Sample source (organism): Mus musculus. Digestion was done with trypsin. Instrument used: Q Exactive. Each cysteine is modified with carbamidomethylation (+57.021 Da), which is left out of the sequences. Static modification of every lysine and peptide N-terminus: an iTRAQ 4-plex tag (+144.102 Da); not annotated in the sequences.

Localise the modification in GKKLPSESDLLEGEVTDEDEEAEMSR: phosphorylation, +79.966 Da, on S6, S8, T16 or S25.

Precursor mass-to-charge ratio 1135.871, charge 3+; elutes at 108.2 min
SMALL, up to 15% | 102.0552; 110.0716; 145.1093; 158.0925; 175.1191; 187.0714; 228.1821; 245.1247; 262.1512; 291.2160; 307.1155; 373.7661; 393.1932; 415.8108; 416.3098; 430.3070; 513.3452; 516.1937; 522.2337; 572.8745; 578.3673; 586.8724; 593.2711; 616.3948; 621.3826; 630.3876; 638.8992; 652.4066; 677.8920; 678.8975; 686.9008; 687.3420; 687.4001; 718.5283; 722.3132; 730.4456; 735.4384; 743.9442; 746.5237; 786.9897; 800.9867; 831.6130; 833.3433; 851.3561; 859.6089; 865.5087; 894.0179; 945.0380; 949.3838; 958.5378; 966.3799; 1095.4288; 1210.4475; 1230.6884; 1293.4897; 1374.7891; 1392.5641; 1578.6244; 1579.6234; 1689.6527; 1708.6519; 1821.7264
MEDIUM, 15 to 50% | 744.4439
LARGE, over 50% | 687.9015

The site turns out to be T16: GKKLPSESDLLEGEVT[+79.9663]DEDEEAEMSR. The ion evidence from b9²⁺ at 687.9015, b10²⁺ at 744.4439 and b11²⁺ at 800.9867 matches a modified T16 and not a modification on S8. A modification at T16 accounts for y5 at 593.2711, y7 at 851.3561 and y9 at 1095.4288, whereas one at S25 does not. With the modification on T16 there is a fit to b7²⁺ at 586.8724, b9²⁺ at 687.9015 and b10²⁺ at 744.4439; with it on S6 there is not.

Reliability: 99%
Peak labels: y1 at 175.1191, y2 at 262.1512, y3 at 393.1932, y4 at 522.2337, y5 at 593.2711, y6 at 722.3132, y7 at 851.3561, y8 at 966.3799, y9 at 1095.4288, y10 at 1210.4475, b3 at 746.5237, b3²⁺ at 373.7661, b4 at 859.6089, b4²⁺ at 430.3070, b7²⁺ at 586.8724, b8²⁺ at 630.3876, b9 at 1374.7891, b9²⁺ at 687.9015, b10²⁺ at 744.4439, b11²⁺ at 800.9867, b12²⁺ at 865.5087, b13²⁺ at 894.0179, b14²⁺ at 958.5378, y1-NH3 at 158.0925, y2-NH3 at 245.1247, y7-H2O at 833.3433, y11-H3PO4 at 1293.4897, y12-H3PO4 at 1392.5641, y14-H3PO4 at 1578.6244, b6-H2O²⁺ at 513.3452, b8-H2O²⁺ at 621.3826, b9-H2O²⁺ at 678.8975, b10-H2O²⁺ at 735.4384, a3 at 718.5283, a4 at 831.6130, internal-EG at 187.0714, internal-PSESD at 516.1937, Imm-E at 102.0552, cleaved tag at 145.1093, y14-H3PO4 M+1 at 1579.6234